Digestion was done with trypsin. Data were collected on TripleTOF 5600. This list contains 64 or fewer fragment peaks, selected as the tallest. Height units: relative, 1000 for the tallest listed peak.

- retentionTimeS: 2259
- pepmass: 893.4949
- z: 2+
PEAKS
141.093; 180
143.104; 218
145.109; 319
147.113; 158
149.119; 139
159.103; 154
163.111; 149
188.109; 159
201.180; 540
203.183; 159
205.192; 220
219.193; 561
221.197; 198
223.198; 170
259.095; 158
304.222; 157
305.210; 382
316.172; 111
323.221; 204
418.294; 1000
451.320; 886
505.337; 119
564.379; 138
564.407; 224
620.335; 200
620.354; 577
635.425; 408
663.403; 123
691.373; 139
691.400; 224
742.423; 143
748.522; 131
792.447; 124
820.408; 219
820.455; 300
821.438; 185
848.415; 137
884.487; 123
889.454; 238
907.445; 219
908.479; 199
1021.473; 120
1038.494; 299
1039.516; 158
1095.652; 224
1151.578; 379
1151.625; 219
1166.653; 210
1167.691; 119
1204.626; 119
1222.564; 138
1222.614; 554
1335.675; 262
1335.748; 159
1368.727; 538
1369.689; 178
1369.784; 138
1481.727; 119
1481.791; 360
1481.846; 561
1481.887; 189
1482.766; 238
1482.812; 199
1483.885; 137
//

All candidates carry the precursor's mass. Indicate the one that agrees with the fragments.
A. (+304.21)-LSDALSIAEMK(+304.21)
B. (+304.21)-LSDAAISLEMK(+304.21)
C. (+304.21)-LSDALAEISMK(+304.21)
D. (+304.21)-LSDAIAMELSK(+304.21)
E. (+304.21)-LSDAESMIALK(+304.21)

Choice E ((+304.21)-LSDAESMIALK(+304.21)). Count the b and y ions that match: 8 for A, 8 for B, 8 for C, 8 for D and 13 for E.

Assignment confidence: secure, 99%
Labelled peaks:
y1: 451.320
y2: 564.407
y4: 748.522
y7: 1095.652
y8: 1166.653
y10: 1368.727
b1: 418.294
b2: 505.337
b3: 620.354
b4: 691.400
b7: 1038.494
b8: 1151.578
b9: 1222.614
b6-H2O: 889.454
b9-H2O: 1204.626
intact tag: 305.210